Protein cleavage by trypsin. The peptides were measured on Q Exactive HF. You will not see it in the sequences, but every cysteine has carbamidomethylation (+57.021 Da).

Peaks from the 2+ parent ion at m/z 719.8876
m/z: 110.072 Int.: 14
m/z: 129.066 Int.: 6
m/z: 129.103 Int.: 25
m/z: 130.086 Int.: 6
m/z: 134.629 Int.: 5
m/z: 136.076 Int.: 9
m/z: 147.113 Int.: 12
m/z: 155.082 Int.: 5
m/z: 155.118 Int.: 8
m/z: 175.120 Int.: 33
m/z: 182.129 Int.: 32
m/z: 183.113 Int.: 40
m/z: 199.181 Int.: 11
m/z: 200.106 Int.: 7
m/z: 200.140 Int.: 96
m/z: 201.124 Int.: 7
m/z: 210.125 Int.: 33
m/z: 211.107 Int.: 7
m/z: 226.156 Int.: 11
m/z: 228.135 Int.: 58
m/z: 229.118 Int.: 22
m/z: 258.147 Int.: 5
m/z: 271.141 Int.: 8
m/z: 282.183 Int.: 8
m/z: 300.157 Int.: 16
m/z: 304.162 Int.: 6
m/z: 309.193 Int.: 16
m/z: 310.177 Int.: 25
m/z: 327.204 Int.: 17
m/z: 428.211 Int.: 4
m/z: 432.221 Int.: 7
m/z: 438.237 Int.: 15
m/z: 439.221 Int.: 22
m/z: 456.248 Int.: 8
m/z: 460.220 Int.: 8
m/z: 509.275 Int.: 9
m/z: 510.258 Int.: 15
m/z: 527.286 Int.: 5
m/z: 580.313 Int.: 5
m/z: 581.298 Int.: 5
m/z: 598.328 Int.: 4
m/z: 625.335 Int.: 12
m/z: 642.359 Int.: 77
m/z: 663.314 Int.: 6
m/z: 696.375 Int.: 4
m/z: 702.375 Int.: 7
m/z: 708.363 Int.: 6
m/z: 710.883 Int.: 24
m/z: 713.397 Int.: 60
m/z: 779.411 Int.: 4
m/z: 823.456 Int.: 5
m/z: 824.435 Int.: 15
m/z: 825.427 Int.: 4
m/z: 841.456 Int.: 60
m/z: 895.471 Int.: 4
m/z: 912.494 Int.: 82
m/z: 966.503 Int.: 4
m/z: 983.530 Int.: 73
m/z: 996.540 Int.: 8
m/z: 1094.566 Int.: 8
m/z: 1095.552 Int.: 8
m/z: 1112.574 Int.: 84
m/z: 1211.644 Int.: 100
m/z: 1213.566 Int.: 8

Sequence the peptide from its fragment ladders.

The precursor ion (m/z 719.8876, charge 2+) has a neutral mass of 1437.761 Da.

With water plus a proton (19.018) as the starting point, the y ladder from the C-terminus reads:
y1 175.120: +156.102 = R
y2 304.162: +129.042 = E
y3 432.221: +128.059 = Q
y5 642.359: +210.138 = a gap consistent with L/I + P
y6 713.397: +71.038 = A
y7 841.456: +128.059 = Q
y8 912.494: +71.038 = A
y9 983.530: +71.036 = A
y10 1112.574: +129.044 = E
y11 1211.644: +99.070 = V
Subtracting the last y ion from MH+: 227.12 = a gap consistent with A + R, or L/I + N, or Q + V

b series, read from the N-terminus, beginning at a proton (1.007):
b2 228.135: +227.128 = a gap consistent with A + R, or L/I + N, or Q + V
b3 327.204: +99.069 = V
b4 456.248: +129.044 = E
b5 527.286: +71.038 = A
b6 598.328: +71.042 = A

These singly charged ions give only part of the sequence: [227.128 Da]VEAAQA[210.138 Da]QER.

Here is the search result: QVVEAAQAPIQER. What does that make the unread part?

Gap 227.128 -> QV (227.127)
Gap 210.138 -> PI (210.137)
Calculated mass 1437.758 Da; observed 1437.761 Da.

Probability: 99%
Peak annotations:
ion	m/z
y11	1211.644
a2	200.140
y10	1112.574
y8	912.494
y5	642.359
y9	983.530
y6	713.397
y7	841.456
b2	228.135
y1	175.120
b2-H2O	210.125
b3-NH3	310.177
p-H2O++	710.883
int(VE)	229.118
b4-NH3	439.221
b3	327.204
b3-H2O	309.193
int(VEA)	300.157
y7-NH3	824.435
b5-NH3	510.258
b4-H2O	438.237
y5-NH3	625.335
b5-H2O	509.275
int(AAQ)	271.141
int(API)	282.183
b4	456.248
y10-NH3	1095.552
y10-H2O	1094.566
y3	432.221
int(VE-CO)	201.124
b2-NH3	211.107
y2	304.162
b6-NH3	581.298
b6-H2O	580.313
b5	527.286
y9-NH3	966.503
b8-H2O	779.411
b6	598.328
y6-NH3	696.375
y8-NH3	895.471